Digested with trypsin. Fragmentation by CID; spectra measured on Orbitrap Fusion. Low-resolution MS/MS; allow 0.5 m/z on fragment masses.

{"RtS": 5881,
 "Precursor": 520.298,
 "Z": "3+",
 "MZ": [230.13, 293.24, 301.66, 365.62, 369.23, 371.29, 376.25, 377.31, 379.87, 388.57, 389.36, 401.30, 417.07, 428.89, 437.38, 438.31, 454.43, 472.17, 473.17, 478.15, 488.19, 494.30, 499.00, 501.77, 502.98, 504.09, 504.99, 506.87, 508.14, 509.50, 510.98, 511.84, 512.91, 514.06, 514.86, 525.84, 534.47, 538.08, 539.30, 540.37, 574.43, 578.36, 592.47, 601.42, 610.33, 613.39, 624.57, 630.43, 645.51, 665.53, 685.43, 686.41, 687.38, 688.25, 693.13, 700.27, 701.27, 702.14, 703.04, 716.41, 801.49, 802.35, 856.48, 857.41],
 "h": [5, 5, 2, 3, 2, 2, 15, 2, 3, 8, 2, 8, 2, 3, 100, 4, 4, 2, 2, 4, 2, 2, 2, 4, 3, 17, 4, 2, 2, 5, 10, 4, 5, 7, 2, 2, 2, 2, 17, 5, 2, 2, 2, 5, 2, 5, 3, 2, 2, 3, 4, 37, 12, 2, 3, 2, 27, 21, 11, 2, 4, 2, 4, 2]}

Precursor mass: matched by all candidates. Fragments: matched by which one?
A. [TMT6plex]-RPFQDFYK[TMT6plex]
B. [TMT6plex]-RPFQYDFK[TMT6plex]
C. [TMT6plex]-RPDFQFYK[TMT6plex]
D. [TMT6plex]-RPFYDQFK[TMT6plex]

The answer is [TMT6plex]-RPFQDFYK[TMT6plex], option A.

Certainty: near certain
Assignments: 376.25 -> y1, 539.30 -> y2, 686.41 -> y3, 801.49 -> y4, 401.30 -> y4^2, 379.87 -> b4^2, 437.38 -> b5^2, 510.98 -> b6^2, 592.47 -> b7^2, 377.31 -> y1 isotope, 540.37 -> y2 isotope, 687.38 -> y3 isotope, 802.35 -> y4 isotope